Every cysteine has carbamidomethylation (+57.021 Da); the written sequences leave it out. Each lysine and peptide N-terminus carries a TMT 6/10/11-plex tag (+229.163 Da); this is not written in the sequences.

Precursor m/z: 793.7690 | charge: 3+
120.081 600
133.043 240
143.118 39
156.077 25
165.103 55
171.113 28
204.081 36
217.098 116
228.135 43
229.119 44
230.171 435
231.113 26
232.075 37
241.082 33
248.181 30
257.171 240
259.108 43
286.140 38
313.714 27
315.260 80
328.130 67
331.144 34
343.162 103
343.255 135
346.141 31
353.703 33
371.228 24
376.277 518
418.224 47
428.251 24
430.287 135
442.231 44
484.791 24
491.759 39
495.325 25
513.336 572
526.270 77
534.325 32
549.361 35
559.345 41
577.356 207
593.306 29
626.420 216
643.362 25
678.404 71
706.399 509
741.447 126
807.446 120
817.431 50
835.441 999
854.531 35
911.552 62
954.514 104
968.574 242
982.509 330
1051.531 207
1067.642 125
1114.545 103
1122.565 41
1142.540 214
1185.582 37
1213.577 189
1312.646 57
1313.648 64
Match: ISFEEFCAVVGGLDIHK [99%]
Chemical formula: C103[13C]8H173N23[15N]2O30S
Monoisotopic mass: 2378.2710 Da
Mass error: +6.0 ppm
From protein: Calcineurin subunit B type 1 (Ppp3r1, Q63810)
Location: 148-164
Species: Mus musculus
Order not fixed by the main ion series: none
Peak labels:
120.08 → immonium F
133.04 → immonium C(cam)
143.12 → int AV-CO
171.11 → int AV
204.08 → int CA-CO
228.14 → int GGL
229.12 → int LD
230.17 → whole tag
232.08 → int CA
257.17 → y2++
286.14 → int GLD
313.71 → y3++
315.26 → a1+
331.14 → int CAV
343.16 → int GGLD
343.26 → b1+
371.23 → y4++
376.28 → y1+
430.29 → b2+
484.79 → y7++
495.33 → y2-H2O+
513.34 → y2+
534.33 → y8++
549.36 → a3+
559.35 → b3-H2O+
577.36 → b3+
626.42 → y3+
678.40 → a4+
706.40 → b4+
741.45 → y4+
807.45 → a5+
817.43 → b5-H2O+
835.44 → b5+
854.53 → y5+
911.55 → y6+
954.51 → a6+
968.57 → y7+
982.51 → b6+
1067.64 → y8+
1114.55 → a7+
1142.54 → b7+
1185.58 → a8+
1213.58 → b8+
1312.65 → b9+
1313.65 → b9+ M+1

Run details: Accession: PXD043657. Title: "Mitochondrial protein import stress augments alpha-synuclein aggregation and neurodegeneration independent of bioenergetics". Organism: Mus musculus. Sample details: material: spinal cord, Triton X-100 insoluble fraction; extract: 0.5% Triton X-100 insoluble fraction. Digestion: trypsin. Analysis was carried out on Orbitrap Fusion Lumos.